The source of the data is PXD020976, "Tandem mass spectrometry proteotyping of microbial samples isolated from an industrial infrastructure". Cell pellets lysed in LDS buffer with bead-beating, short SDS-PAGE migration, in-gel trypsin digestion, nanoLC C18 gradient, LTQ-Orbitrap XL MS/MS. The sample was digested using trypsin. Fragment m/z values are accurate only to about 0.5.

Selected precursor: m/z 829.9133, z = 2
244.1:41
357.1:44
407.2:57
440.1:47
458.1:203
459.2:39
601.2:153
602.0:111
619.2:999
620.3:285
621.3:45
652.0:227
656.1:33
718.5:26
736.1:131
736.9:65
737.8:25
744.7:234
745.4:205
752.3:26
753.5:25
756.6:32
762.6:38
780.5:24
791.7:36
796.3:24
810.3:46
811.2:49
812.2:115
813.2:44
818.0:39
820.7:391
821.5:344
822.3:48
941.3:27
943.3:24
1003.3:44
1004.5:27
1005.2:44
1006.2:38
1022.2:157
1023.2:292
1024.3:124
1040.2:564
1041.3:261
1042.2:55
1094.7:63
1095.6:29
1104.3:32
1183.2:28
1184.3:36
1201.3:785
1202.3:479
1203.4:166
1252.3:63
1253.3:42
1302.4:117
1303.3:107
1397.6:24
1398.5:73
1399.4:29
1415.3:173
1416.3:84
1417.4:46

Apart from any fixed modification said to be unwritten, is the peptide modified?
No, there is none to report.

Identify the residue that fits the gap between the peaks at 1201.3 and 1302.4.
Subtraction gives 101.1, which matches the residue mass of threonine (T) (101.0).

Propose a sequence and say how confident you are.
VAWTPTGNNVPDYPK, confident

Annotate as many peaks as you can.
y2 244.1, y5 619.2, y9 1003.3, y10 1104.3, y11 1201.3, y12 1302.4, y12^2+ 652.0, y13^2+ 744.7, b3 357.1, b4 458.1, b6 656.1, b9 941.3, b10 1040.2, b12 1252.3, b13 1415.3, y11-17 1184.3, b4-18 440.1, b8-17 810.3, b10-18 1022.2, b10-17 1023.2, b13-17 1398.5, y11^2+ or y5-18 601.2, parent-18^2+ 820.7, b4 M+1 459.2, y5 M+1 620.3, y9 M+1 1004.5, b10-17 M+1 1024.3, b10 M+1 1041.3, y11 M+1 1202.3, b12 M+1 1253.3, y12 M+1 1303.3, b13-17 M+1 1399.4, b13 M+1 1416.3